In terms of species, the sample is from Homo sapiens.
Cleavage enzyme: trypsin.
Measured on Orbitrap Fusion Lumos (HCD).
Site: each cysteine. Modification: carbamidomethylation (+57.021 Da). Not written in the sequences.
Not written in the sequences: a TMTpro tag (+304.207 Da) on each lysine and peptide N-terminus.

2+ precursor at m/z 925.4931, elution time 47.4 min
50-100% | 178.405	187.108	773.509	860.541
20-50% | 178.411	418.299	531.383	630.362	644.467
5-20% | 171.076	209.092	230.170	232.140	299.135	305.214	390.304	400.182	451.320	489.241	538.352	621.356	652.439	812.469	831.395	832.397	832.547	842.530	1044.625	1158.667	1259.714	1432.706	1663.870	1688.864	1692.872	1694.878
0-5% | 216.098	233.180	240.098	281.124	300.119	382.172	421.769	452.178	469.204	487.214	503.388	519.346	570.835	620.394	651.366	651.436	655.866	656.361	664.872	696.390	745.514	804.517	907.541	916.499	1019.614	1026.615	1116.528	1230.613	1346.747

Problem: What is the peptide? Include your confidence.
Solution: {"LIIESPSNTSSTEPA": 0.99}

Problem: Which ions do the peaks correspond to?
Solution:
187.108 → y2
418.299 → b1
531.383 → b2
644.467 → b3
773.509 → b4
860.541 → b5
1044.625 → b7
1158.667 → b8
1259.714 → b9
1346.747 → b10
1663.870 → b13
842.530 → b5-H2O
1026.615 → b7-H2O
390.304 → a1
503.388 → a2
745.514 → a4
832.547 → a5
216.098 → int NT
281.124 → int PSN-H2O
299.135 → int PSN
400.182 → int PSNT
487.214 → int PSNTS
305.214 → cleaved tag

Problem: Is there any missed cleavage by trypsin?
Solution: No missed sites.